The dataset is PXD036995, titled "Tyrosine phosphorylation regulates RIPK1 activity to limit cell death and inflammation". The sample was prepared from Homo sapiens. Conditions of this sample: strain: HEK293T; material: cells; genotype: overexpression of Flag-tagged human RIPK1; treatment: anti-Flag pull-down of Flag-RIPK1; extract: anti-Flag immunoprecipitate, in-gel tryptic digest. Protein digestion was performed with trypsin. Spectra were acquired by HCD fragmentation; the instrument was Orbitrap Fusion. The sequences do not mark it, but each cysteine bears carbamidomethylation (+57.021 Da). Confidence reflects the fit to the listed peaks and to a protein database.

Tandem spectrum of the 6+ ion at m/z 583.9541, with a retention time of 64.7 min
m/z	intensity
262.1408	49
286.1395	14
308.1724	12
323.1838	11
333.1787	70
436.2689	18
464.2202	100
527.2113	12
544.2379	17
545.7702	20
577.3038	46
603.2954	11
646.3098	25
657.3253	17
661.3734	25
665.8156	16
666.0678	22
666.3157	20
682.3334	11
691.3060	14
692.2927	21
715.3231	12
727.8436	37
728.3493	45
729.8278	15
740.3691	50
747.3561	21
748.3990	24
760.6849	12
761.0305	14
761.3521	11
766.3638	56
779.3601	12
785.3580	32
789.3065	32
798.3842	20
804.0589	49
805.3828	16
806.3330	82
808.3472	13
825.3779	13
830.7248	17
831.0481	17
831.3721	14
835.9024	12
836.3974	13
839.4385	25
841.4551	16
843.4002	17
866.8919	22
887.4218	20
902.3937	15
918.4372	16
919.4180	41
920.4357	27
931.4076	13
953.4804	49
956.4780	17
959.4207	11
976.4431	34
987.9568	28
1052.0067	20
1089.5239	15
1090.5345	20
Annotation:
y2	262.1408
y3	333.1787
y4	464.2202
y5	577.3038
y6	740.3691
y7	839.4385
y8	953.4804
y9	1090.5345
y9^2	545.7702
y11^2	646.3098
y12^2	727.8436
y13^2	785.3580
y14^2	866.8919
y15^2	931.4076
y16^2	987.9568
y17^2	1052.0067
y18^3	747.3561
y19^3	766.3638
y20^3	804.0589
b3	286.1395
b7	805.3828
b9	976.4431
b10	1089.5239
b18^3	682.3334
b23^3	887.4218
b24^3	920.4357
b9-17	959.4207
b17-18^2	956.4780
int LGH	308.1724
int GHK	323.1838
int LGHK	436.2689
y12^2+i	728.3493
Peptide: GIDFKEDGNILGHKLEYN(deam)YNSHNVYIMADK
Confidence: 0.95
Modifications: deamidation on N18
Elemental formula: C156H232N40O50S
Calculated mass: 3497.6562 Da
Precursor mass error: +7.1 ppm
Matched intensity: 62%
Protein: Green fluorescent protein (GFP, P42212)
Species: Aequorea victoria
Residues whose order the peaks leave open: G1-D3, F4-D7, G8-N9, N20-S21, D29-K30